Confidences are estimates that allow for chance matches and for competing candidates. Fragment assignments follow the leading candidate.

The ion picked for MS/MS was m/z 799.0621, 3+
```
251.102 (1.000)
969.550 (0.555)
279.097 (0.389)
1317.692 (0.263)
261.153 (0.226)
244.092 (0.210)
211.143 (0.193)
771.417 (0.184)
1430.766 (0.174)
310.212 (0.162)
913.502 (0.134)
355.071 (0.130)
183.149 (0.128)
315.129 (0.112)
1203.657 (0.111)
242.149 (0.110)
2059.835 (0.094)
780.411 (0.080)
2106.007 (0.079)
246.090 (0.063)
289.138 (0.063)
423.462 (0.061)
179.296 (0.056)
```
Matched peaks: 242.149 (int LQ); 244.092 (int NE); 246.090 (int MN); 251.102 (a2); 261.153 (y2); 279.097 (b2); 315.129 (int NEA); 771.417 (y13-NH3²⁺); 969.550 (y8); 1203.657 (y10); 1317.692 (y11); 1430.766 (y12)
ID: DYMNEALQLNSFPTHFILNK
Chance of being right: 90%
PTMs: none | Calculated mass: 2394.1678 Da | Precursor error: -1.4 ppm | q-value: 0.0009

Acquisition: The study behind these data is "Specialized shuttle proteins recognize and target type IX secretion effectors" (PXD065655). Biological source: Flavobacterium johnsoniae. The proteins had been digested by trypsin. Spectra from Q Exactive Plus. The peak lists were processed by MaxQuant, which moves fragments of known charge to their 1+ m/z.